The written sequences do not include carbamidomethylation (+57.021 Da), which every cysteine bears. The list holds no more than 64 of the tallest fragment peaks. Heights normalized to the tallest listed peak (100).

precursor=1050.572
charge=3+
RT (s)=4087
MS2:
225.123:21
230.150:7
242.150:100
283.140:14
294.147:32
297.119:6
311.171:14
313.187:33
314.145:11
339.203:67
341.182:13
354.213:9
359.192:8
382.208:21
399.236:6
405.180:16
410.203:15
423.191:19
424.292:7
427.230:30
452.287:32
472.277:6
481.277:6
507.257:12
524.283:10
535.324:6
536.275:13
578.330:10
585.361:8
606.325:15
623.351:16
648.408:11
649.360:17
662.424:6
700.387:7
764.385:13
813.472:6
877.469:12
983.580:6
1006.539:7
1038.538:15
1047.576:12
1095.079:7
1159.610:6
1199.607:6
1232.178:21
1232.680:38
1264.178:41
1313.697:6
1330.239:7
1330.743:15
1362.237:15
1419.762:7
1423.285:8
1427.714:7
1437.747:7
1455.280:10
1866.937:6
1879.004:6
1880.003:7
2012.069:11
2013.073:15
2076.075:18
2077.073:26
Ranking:
1. LQANPVPIQLPIGKEDNFQGIIDLIEM[Oxidation]K (prob. 99%)
Modifications: oxidation on M27
Elemental formula: C142H233N35O43S
Calculated mass: 3148.6842 Da
Intensity explained: 88%
Bond coverage: 14 of 27
Protein: Elongation factor G (fusA, A3DIZ9)
Residues: 155-182
Taxon: Acetivibrio thermocellus
Precursor neutral mass: 3148.694 Da
Residues the ladder does not order: L1-Q2, P7-Q9, P11-Q19, G20-I21, M27-K28
What each peak is: b2-NH3 (225.123), y2-CH4SO (230.150), b2 (242.150), internal ANP (283.140), y2 (294.147), internal NPV (311.171), b3 (313.187), internal QAN (314.145), internal PIQ (339.203), y3-CH4SO (359.192), internal ANPV (382.208), a4 (399.236), y3-H2O (405.180), b4-NH3 (410.203), y3 (423.191), b4 (427.230), internal PIQL (452.287), y4-CH4SO (472.277), b5-NH3 (507.257), b5 (524.283), internal PVPIQ (535.324), y4 (536.275), y5-CH4SO (585.361), b6-NH3 (606.325), b6 (623.351), internal PVPIQL (648.408), y5 (649.360), internal PIQLPI (662.424), y6-CH4SO (700.387), y6 (764.385), y7-CH4SO (813.472), y7 (877.469), y9-CH4SO (983.580), y18-CH4SO²⁺ (1006.539), y18²⁺ (1038.538), y9 (1047.576), y19²⁺ (1095.079), y22-CH4SO²⁺ (1232.178), y22-CH4SO²⁺ iso1 (1232.680), y22²⁺ (1264.178), y24-CH4SO²⁺ (1330.239), y24-CH4SO²⁺ iso1 (1330.743), y24²⁺ (1362.237), b26-H2O²⁺ (1419.762), y18-CH4SO (2012.069), y18-CH4SO iso1 (2013.073), y18 (2076.075), y18 iso1 (2077.073)

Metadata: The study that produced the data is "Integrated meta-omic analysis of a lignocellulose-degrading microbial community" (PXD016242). Sample details: organism: SEM1b microbial consortium (Ruminiclostridium thermocellum, Coprothermobacter proteolyticus, Methanothermobacter thermautotrophicus and others); material: cells from culture; medium: spruce cellulose medium; time: 23 h. Proteins were cut into peptides with trypsin. Instrument used: Q Exactive. Fragmentation used: HCD.